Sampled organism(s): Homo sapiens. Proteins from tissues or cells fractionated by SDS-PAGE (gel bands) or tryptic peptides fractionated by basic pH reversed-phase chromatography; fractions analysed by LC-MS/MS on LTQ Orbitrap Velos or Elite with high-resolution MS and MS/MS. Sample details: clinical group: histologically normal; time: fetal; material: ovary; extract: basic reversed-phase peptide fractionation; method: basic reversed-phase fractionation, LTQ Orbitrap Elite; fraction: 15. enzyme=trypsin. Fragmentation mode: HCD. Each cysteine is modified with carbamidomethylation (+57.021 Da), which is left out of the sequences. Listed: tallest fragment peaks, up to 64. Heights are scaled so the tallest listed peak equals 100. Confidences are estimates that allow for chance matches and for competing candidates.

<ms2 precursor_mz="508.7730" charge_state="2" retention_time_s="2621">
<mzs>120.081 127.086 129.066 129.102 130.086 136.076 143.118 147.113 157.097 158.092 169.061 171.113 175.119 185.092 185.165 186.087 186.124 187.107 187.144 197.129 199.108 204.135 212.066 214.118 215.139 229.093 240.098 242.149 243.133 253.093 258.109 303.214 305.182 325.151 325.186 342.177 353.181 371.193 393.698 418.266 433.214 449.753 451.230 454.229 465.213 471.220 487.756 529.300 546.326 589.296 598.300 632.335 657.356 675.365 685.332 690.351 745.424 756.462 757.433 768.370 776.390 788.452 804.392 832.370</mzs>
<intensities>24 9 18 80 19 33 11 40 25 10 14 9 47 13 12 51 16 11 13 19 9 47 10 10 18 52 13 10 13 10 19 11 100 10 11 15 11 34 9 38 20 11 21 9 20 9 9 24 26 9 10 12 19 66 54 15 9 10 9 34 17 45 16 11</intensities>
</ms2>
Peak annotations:
  129.102 y1-18
  130.086 y1-17
  147.113 y1
  186.124 a2
  214.118 b2
  325.151 b3-17
  342.177 b3
  471.220 b4
  529.300 y5-17
  546.326 y5
  657.356 y6-18
  675.365 y6
Peptide: VNQEEKAAK - tentative